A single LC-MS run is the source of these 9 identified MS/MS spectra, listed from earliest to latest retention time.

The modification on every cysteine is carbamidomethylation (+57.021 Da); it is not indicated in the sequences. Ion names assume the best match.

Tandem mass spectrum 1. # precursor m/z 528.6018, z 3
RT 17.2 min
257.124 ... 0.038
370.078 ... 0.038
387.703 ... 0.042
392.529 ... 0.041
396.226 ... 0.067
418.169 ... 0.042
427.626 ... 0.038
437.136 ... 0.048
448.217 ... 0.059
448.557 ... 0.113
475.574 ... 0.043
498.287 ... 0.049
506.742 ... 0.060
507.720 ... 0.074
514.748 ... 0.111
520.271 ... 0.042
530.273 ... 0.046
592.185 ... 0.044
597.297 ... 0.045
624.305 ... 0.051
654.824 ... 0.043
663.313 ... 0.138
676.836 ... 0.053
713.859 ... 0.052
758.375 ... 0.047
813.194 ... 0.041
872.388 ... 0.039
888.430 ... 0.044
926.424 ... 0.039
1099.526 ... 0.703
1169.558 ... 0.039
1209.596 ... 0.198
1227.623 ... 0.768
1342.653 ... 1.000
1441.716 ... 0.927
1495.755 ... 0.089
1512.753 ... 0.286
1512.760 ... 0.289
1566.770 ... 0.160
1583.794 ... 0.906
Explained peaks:
257.124  internal-AGQ
448.217  y11+++
514.748  y8++
1099.526  y9
1227.623  y10
1342.653  y11
1441.716  y12
1512.753  y13
1583.794  precursor
Matches:
1. AAVDKAGQYAYRDR (0.90)
Modified residues: none | Neutral mass: 1582.784 Da | Stretches of unproven order: G7-R14

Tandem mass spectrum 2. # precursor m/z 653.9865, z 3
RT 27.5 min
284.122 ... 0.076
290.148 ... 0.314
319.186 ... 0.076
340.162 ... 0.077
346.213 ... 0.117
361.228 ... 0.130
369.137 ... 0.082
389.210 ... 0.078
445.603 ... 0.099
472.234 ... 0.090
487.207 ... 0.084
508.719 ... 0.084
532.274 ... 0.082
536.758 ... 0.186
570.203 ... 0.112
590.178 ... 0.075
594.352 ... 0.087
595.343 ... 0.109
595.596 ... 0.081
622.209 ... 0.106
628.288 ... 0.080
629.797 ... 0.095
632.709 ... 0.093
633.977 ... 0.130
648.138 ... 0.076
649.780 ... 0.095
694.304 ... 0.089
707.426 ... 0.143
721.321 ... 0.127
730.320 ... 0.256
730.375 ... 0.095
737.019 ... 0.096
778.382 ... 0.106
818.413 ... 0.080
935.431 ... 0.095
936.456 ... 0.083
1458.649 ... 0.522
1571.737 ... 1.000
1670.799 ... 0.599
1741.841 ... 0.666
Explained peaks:
290.148  b3
346.213  y4
532.274  y6
536.758  y11++
628.288  y13-NH3++
694.304  y14++
721.321  y15-NH3++
935.431  y10
936.456  y19-NH3++
1458.649  y15
1571.737  y16
1670.799  y17
1741.841  y18
Matches:
1. AFAVIADEAHSSQTGEAAGK (0.90)
Modified residues: none | Neutral mass: 1958.938 Da | Stretches of unproven order: A1-F2, D7-A9, S11-T14, G15-E16, A17-K20

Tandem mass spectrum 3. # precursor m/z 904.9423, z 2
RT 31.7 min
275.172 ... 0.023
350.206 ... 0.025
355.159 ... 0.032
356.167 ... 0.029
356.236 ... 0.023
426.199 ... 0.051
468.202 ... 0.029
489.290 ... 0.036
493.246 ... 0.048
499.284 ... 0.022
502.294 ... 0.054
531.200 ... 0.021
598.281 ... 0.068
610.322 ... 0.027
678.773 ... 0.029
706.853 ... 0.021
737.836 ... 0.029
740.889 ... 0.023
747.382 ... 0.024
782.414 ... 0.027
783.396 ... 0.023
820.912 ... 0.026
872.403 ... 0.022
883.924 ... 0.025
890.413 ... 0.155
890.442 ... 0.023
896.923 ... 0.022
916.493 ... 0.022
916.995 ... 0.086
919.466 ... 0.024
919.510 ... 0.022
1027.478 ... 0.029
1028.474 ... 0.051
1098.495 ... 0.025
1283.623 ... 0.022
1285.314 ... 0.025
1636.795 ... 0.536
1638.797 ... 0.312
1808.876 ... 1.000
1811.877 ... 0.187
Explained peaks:
275.172  y3
355.159  internal-PEQ
426.199  internal-PEQA
493.246  y5
598.281  b6
610.322  internal-PEQAIA
782.414  b8
872.403  y8-H2O
890.413  y8
919.466  b9
1027.478  y9
1636.795  y15
1808.876  precursor
Matches:
1. ATPEQAIAHPNWSMGAK (0.90)
Modified residues: none | Neutral mass: 1807.870 Da | Stretches of unproven order: A1-T2, P3-A6, I7-A8, P10-W12, S13-M14, G15-K17

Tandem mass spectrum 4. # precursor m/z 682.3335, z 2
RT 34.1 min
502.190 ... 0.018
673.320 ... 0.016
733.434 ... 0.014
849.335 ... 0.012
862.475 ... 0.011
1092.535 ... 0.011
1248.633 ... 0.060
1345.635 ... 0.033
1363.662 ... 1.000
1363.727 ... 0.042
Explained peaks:
502.190  b4
673.320  precursor-H2O++
733.434  y6
849.335  b7
862.475  y7
1092.535  y9
1248.633  y10
1363.662  precursor
Matches:
1. DRDDEFAILNR (0.90)
Modified residues: none | Neutral mass: 1362.652 Da | Stretches of unproven order: F6-A7, I8-R11

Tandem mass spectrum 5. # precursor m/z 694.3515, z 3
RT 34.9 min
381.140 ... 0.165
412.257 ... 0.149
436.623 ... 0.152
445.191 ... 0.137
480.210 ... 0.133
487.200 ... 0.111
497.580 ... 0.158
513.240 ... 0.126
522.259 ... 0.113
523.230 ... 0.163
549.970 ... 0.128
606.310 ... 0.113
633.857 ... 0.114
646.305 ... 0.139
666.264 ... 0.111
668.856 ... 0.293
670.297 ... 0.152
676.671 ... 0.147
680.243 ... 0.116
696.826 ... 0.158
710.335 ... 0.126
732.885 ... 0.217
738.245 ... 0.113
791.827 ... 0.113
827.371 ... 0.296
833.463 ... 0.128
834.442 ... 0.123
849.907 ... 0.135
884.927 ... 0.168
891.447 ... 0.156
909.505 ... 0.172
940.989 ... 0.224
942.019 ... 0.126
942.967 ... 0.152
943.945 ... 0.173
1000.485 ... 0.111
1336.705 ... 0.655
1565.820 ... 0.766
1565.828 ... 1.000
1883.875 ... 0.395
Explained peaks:
522.259  y4-H2O
523.230  y4-NH3
668.856  y12++
732.885  y13++
909.505  y8
940.989  y17++
1336.705  y12
1565.820  y14
Matches:
1. EASEVTQALDQAGIKYETK (0.90)
Modified residues: none | Neutral mass: 2080.033 Da | Stretches of unproven order: E1-A2, S3-V5, A8-Q11, A12-K19

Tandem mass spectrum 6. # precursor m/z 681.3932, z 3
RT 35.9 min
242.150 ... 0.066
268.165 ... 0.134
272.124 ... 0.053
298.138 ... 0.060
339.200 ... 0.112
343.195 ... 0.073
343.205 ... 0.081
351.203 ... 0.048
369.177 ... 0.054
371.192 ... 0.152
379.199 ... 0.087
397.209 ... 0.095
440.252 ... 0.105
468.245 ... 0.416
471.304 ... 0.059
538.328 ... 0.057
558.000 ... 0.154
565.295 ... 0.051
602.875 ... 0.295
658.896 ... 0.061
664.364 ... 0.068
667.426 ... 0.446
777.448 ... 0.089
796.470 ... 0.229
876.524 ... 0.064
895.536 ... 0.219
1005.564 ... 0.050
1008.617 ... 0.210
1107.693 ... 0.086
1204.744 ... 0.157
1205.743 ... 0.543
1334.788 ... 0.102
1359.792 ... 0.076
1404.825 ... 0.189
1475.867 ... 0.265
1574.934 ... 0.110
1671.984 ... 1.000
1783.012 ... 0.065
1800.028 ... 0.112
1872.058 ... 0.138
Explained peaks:
242.150  b3
268.165  internal-PVA
272.124  internal-AAE
298.138  internal-AEP
339.200  internal-PVAA
343.195  a4
343.205  y3
369.177  internal-AAEP
371.192  b4
397.209  internal-VAEP
440.252  a5
468.245  b5
471.304  y4
538.328  internal-PVLVE
565.295  internal-PVAAEP
602.875  y11++
667.426  y6
796.470  y7
895.536  y8
1008.617  y9
1107.693  y10
1204.744  y11
1404.825  y13
1475.867  y14
1574.934  y15
1671.984  y16
1783.012  y17-H2O
1872.058  y18
Matches:
1. AVAEPVAAEPVLVEPVKAPR (0.99)
Modified residues: none | Neutral mass: 2041.158 Da | Stretches of unproven order: A1-V2, A8-E9, P15-V16, A18-R20

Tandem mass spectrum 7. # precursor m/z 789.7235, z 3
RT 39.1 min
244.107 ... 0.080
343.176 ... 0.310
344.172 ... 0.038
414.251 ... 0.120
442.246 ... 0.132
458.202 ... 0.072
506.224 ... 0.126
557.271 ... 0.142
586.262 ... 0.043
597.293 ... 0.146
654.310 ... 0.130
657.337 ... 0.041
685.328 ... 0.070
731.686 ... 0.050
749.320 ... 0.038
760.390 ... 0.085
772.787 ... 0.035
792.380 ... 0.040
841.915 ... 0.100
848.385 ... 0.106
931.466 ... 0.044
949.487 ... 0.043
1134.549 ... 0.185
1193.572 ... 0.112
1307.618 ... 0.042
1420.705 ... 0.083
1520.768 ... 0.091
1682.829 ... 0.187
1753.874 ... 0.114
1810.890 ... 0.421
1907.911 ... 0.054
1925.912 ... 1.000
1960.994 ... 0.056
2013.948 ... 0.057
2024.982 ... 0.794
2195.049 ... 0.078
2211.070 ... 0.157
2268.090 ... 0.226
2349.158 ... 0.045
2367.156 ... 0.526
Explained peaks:
244.107  internal-GW
343.176  b3
414.251  a4
442.246  b4
458.202  internal-GWVD
557.271  b5
597.293  y10++
654.310  y11++
657.337  a7
685.328  b7
760.390  y13++
841.915  y14++
848.385  b8
1134.549  y20++
1193.572  y10
1307.618  y11
1420.705  y12
1682.829  y14
1753.874  y15
1810.890  y16
1907.911  y17-H2O
1925.912  y17
1960.994  y18-CH4SO
2024.982  y18
2211.070  y19
2268.090  y20
2367.156  precursor
Matches:
1. VGWVDGAYVLNPTLDEM[+15.9949]KESK (0.99)
Modified residues: oxidation on M17 | Neutral mass: 2366.149 Da | Stretches of unproven order: P12-K21

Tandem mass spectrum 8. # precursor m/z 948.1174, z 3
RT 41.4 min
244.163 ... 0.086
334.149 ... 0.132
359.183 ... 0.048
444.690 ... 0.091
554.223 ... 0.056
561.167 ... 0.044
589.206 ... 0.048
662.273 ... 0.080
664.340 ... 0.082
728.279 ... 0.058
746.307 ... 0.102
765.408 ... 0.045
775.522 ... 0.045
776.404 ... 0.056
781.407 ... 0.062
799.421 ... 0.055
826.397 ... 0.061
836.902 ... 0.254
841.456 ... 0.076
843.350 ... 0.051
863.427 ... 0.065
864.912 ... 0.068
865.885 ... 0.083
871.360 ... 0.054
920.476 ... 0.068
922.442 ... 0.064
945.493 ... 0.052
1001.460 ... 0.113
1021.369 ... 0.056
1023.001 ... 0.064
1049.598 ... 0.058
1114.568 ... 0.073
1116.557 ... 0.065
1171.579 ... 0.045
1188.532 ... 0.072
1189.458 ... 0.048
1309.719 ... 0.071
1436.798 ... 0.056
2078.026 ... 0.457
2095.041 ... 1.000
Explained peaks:
244.163  y2
334.149  b3
728.279  b7-H2O
746.307  b7
864.912  y18++
1001.460  b10
1114.568  b11
1171.579  b12
1188.532  y12
Matches:
1. VM[+15.9949]SPEDAAALIGPGETVGMSGFTGSGYPK (0.90)
Modified residues: oxidation on M2 | Neutral mass: 2841.330 Da | Stretches of unproven order: V1-S3, P4-A7, A8-L10, P13-V17, G18-Y27, P28-K29

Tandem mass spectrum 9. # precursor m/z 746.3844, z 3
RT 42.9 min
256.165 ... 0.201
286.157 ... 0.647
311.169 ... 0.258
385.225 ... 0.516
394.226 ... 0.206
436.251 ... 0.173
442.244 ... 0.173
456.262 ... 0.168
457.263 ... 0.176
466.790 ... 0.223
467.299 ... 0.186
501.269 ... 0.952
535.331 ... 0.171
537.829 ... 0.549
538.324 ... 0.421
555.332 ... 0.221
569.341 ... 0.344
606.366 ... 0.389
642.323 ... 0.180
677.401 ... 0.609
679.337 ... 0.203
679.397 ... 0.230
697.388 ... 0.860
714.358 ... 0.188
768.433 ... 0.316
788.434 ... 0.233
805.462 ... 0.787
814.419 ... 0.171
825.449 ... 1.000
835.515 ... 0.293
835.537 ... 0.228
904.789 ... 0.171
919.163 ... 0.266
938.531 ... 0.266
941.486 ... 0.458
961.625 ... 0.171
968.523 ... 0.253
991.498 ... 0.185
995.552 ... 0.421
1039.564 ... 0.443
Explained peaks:
436.251  y4
535.331  y5
606.366  y6
677.401  y7
788.434  y8-NH3
805.462  y8
941.486  b10
968.523  y9
1039.564  y10
Matches:
1. LGVGMQGVAQGEAAYQAAVAFAK (0.90)
Modified residues: none | Neutral mass: 2236.131 Da | Stretches of unproven order: L1-Q10, G11-A13, A20-K23

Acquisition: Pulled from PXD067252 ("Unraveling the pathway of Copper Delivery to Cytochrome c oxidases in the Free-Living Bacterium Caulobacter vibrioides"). Organism(s): Caulobacter vibrioides NA1000. Recorded for this sample: strain: NA1000; material: whole cells. The proteins had been digested by trypsin. Instrument of acquisition: timsTOF Pro.